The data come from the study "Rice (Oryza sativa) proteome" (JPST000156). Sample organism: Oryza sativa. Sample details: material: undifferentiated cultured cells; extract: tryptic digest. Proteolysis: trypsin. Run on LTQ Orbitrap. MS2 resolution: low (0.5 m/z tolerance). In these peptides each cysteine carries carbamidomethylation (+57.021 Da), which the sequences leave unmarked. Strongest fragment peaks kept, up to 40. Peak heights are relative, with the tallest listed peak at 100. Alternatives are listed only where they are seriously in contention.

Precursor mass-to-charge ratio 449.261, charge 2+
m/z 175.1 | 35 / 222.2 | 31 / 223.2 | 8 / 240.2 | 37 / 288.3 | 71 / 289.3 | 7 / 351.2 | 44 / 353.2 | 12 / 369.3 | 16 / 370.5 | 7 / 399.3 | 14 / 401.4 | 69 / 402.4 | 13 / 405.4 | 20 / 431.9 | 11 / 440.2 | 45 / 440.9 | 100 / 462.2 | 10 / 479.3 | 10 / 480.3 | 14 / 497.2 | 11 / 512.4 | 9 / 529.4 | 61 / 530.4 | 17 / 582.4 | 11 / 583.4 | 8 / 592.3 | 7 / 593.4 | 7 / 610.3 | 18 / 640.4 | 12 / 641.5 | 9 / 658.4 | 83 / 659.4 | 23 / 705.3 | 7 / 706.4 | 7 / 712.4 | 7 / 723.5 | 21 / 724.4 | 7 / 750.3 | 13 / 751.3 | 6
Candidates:
- (pyro)-QKEQLLR: 0.99
Modifications: cyclisation to pyroglutamate on the N-terminus; Chemical formula: C39H68N12O12; Monoisotopic mass: 896.5080 Da; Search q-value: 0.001; Stretches of unproven order: Q1-K2
Annotated peaks:
m/z 175.1 | 35 <y1> / 222.2 | 31 <b2-18> / 223.2 | 8 <n/a> / 240.2 | 37 <b2> / 288.3 | 71 <y2> / 289.3 | 7 <n/a> / 351.2 | 44 <b3-18> / 353.2 | 12 <n/a> / 369.3 | 16 <b3> / 370.5 | 7 <n/a> / 399.3 | 14 <n/a> / 401.4 | 69 <y3> / 402.4 | 13 <y3+i> / 405.4 | 20 <n/a> / 431.9 | 11 <n/a> / 440.2 | 45 <precursor-18(2+)> / 440.9 | 100 <n/a> / 462.2 | 10 <n/a> / 479.3 | 10 <b4-18> / 480.3 | 14 <b4-17> / 497.2 | 11 <b4> / 512.4 | 9 <y4-17> / 529.4 | 61 <y4> / 530.4 | 17 <y4+i> / 582.4 | 11 <a5> / 583.4 | 8 <n/a> / 592.3 | 7 <b5-18> / 593.4 | 7 <n/a> / 610.3 | 18 <b5> / 640.4 | 12 <y5-18> / 641.5 | 9 <n/a> / 658.4 | 83 <y5> / 659.4 | 23 <y5+i> / 705.3 | 7 <n/a> / 706.4 | 7 <n/a> / 712.4 | 7 <n/a> / 723.5 | 21 <b6> / 724.4 | 7 <b6+i> / 750.3 | 13 <n/a> / 751.3 | 6 <n/a>